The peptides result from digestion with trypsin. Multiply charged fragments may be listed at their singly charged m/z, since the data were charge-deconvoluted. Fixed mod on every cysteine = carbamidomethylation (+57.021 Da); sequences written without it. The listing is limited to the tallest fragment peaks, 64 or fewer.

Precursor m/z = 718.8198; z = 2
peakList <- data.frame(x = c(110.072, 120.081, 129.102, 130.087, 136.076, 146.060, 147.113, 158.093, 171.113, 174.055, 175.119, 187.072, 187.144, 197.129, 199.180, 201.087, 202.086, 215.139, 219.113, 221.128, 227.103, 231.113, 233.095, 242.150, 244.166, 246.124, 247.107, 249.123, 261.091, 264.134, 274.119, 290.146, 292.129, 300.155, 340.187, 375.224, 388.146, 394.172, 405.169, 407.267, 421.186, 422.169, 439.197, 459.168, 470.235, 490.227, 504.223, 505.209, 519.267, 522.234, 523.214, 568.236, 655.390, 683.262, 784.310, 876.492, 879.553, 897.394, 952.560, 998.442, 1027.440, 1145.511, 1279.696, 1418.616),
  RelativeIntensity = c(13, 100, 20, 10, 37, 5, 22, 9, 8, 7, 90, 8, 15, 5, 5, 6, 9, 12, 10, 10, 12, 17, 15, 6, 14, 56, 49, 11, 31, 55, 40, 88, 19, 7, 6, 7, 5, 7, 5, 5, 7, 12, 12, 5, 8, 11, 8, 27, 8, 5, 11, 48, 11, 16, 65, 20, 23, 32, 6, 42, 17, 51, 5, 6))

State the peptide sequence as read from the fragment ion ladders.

The neutral mass is 1435.625 Da for the 2+ precursor at m/z 718.8198.

y ions in order from the C-terminus, measured from water plus a proton (19.018):
y1 175.119: +156.101 = R
y2 290.146: +115.027 = D
y3 405.169: +115.023 = D
y4 568.236: +163.067 = Y
y5 683.262: +115.026 = D
y6 784.310: +101.048 = T
y7 897.394: +113.084 = L/I
y8 998.442: +101.048 = T
y9 1145.511: +147.069 = F
Last y ion to MH+: 291.12 = a gap that could be Q + Y

b ladder (N-terminus first), start = proton (1.007):
b2 292.129: +291.122 = a gap that could be Q + Y
b3 439.197: +147.068 = F

Combined: <gap 291.122>FTLTDYDDR. These steps give only the mass of each gap. L is written for L/I.

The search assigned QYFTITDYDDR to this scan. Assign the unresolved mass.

QY accounts for the 291.122 gap (calc. 291.122).
Its calculated mass is 1435.626 Da, and the precursor gives 1435.625.

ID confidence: 99%
Ions assigned:
- imm F, 120.08
- y1, 175.12
- y2, 290.15
- y6, 784.31
- a2, 264.13
- y9, 1145.51
- y4, 568.24
- y8, 998.44
- b2-18, 274.12
- imm Y, 136.08
- y7, 897.39
- b2, 292.13
- internal-FT-18, 231.11
- y5, 683.26
- internal-TI-28, 187.14
- b3-17, 422.17
- b3, 439.20
- internal-TI, 215.14
- b4-17, 523.21
- internal-FT, 249.12
- internal-FT-28, 221.13
- y1-17, 158.09
- b3-18, 421.19
- y3-17, 388.15
- y3, 405.17
- b4-18, 522.23
- internal-TI-18, 197.13